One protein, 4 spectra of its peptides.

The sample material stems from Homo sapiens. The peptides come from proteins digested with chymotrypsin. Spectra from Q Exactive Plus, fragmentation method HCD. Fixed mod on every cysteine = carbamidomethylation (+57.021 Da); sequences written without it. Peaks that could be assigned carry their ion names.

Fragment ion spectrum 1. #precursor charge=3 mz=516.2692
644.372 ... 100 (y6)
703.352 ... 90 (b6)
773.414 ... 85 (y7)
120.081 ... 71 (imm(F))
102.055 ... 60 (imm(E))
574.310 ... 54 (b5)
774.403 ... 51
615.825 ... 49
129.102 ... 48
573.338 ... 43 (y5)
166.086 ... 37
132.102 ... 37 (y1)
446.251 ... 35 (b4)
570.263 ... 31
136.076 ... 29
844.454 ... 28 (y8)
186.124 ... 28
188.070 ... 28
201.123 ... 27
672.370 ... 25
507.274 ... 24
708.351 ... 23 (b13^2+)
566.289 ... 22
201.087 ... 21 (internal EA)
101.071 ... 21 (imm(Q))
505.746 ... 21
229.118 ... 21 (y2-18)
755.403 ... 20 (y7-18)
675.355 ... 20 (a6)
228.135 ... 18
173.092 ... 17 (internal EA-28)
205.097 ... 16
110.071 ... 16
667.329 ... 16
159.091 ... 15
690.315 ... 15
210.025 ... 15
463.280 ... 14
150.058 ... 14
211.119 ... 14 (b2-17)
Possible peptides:
  ARFAQEAEAARVDL	99%

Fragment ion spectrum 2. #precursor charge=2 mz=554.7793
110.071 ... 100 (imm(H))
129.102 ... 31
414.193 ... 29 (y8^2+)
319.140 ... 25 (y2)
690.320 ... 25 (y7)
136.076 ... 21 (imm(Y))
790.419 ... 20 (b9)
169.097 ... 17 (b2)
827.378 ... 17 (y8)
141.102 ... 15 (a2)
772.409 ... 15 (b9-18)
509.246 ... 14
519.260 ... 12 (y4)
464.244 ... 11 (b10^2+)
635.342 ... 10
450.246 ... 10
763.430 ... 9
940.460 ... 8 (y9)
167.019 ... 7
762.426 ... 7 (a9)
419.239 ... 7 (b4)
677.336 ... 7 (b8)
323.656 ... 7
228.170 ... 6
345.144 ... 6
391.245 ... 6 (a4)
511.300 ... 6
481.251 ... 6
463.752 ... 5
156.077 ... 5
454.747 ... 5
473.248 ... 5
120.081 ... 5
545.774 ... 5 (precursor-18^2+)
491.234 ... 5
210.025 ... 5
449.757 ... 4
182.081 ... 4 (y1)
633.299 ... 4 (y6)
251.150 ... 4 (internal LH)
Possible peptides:
  APLHGGGSLHY	99%

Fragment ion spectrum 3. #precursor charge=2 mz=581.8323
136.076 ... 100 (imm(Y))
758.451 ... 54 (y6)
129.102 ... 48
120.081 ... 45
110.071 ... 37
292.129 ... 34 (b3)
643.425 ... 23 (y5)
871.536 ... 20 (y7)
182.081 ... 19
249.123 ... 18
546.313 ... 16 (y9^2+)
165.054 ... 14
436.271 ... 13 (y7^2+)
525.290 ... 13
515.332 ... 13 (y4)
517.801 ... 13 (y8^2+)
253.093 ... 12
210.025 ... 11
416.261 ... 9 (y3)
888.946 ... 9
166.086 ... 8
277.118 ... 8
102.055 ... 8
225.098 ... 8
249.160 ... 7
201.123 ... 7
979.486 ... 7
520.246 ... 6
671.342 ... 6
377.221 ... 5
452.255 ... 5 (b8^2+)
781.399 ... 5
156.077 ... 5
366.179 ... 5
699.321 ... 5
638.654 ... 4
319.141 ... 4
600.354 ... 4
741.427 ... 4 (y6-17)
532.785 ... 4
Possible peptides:
  AGYIDKVRQL	99%

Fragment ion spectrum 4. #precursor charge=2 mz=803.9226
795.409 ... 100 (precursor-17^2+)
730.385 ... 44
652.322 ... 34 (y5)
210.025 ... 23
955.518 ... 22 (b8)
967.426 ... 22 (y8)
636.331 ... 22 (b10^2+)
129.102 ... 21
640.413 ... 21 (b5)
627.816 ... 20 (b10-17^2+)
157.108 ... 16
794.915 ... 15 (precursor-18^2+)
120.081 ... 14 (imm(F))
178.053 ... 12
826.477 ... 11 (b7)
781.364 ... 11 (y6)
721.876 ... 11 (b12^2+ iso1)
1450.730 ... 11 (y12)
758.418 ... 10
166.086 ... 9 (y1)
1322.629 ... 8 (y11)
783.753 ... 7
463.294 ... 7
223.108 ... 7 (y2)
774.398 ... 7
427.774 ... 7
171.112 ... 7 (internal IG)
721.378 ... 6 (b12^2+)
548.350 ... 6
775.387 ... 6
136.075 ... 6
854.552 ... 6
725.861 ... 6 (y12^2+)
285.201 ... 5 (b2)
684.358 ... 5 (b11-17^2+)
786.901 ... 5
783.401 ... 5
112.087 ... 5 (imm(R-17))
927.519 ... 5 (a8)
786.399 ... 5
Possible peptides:
  RKLLEGEECRIGF	99%

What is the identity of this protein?
Neurofilament heavy polypeptide (NEFH, P12036).

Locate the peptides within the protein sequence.
APLHGGGSLHY (16-26), AGYIDKVRQL (109-118), ARFAQEAEAARVDL (203-216), RKLLEGEECRIGF (403-415).

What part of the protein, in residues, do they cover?
They cover 5% of the protein, 48 of its 1020 residues.